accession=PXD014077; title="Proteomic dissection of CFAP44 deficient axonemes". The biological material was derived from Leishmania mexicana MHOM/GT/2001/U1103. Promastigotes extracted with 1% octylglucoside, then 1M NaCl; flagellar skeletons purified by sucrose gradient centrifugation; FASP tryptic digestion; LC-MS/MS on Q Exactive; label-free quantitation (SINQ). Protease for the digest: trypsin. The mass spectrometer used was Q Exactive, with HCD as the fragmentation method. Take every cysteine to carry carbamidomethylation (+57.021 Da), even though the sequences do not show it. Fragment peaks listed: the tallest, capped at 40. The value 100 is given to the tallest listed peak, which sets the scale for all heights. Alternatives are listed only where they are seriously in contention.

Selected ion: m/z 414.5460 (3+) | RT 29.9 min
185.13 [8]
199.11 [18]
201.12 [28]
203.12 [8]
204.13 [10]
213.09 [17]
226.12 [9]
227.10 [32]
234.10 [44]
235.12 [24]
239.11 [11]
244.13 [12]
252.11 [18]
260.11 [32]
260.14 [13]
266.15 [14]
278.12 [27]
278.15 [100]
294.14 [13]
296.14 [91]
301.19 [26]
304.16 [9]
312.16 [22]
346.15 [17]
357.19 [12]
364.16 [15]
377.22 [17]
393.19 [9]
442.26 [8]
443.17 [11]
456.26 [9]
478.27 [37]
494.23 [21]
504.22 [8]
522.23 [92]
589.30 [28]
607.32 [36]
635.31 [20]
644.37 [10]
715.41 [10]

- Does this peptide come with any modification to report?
  No, none to report.

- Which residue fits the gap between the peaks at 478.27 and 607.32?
  A difference of 129.05 is observed; it matches glutamate (E), residue mass 129.04.

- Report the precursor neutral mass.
  The m/z less the proton mass (1.00728), all multiplied by 3, is 1240.616 Da.

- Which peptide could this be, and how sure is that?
  GTHPEIETVMK
Certainty: almost certain
Competing matches: none found

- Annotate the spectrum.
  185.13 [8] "none"
199.11 [18] "internal-PE-CO"
201.12 [28] "internal-TV"
203.12 [8] "none"
204.13 [10] "none"
213.09 [17] "none"
226.12 [9] "none"
227.10 [32] "internal-PE"
234.10 [44] "none"
235.12 [24] "internal-HP"
239.11 [11] "internal-TH"
244.13 [12] "none"
252.11 [18] "none"
260.11 [32] "none"
260.14 [13] "y_2-H2O"
266.15 [14] "none"
278.12 [27] "b_3-H2O"
278.15 [100] "y_2"
294.14 [13] "none"
296.14 [91] "b_3"
301.19 [26] "none"
304.16 [9] "y_5(2+)"
312.16 [22] "none"
346.15 [17] "internal-HPE-H2O"
357.19 [12] "none"
364.16 [15] "internal-HPE"
377.22 [17] "y_3"
393.19 [9] "b_4"
442.26 [8] "none"
443.17 [11] "none"
456.26 [9] "none"
478.27 [37] "y_4"
494.23 [21] "a_5"
504.22 [8] "b_5-H2O"
522.23 [92] "b_5"
589.30 [28] "y_5-H2O"
607.32 [36] "y_5"
635.31 [20] "b_6"
644.37 [10] "none"
715.41 [10] "none"

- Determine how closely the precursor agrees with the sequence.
  +3.2 ppm, based on a calculated m/z of 414.5447.

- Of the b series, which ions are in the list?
  b3, b4, b5 and b6.